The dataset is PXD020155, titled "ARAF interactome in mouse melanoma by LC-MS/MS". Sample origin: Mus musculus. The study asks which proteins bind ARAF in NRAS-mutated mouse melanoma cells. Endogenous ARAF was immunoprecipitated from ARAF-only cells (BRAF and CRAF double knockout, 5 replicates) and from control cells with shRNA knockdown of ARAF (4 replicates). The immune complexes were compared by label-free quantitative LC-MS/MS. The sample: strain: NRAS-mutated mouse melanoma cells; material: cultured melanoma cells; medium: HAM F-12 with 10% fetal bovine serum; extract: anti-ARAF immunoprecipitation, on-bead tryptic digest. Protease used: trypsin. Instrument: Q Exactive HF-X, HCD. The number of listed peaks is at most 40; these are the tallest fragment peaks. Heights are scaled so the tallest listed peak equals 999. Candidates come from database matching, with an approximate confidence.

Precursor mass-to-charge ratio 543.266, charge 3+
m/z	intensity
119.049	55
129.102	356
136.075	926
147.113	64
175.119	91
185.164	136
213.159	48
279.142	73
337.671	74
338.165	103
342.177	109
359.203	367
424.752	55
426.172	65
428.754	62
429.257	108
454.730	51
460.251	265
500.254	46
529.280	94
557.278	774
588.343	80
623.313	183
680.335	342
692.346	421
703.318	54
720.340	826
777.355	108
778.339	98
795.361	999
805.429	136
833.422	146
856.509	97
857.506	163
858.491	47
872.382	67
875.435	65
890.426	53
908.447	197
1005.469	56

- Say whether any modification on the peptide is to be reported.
  Yes; deamidation on N8.

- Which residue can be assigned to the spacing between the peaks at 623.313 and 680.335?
  It works out to 57.022, which fits glycine (G) (residue mass 57.021).

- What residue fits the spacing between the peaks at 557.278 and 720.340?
  The observed gap, 163.062, agrees with the residue mass of tyrosine (Y), 163.063.

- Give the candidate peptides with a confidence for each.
  RQTNGYLN[Deamidated]GYTPSR - 99%

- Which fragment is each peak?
  795.361 → y7
136.075 → imm(Y)
720.340 → b6
557.278 → b5
692.346 → a6
359.203 → y3
680.335 → y6
460.251 → y4
908.447 → y8
623.313 → y5
833.422 → b7
805.429 → a7
342.177 → y3-NH3
777.355 → y7-H2O
778.339 → y7-NH3
529.280 → a5
175.119 → y1
279.142 → b5²⁺
1005.469 → b9
703.318 → b6-NH3
890.426 → y8-H2O
454.730 → y8²⁺
500.254 → b4

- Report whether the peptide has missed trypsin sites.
  1, after R1.

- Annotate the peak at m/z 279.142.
  Peak at m/z 279.142, assigned b5²⁺: the first 5 residues (RQTNG), charge 2+.

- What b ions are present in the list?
  b4, b5, b6, b7 and b9.

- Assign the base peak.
  The peak at m/z 795.361 is the ion y7, which here means the last 7 residues (NGYTPSR), charge 1+.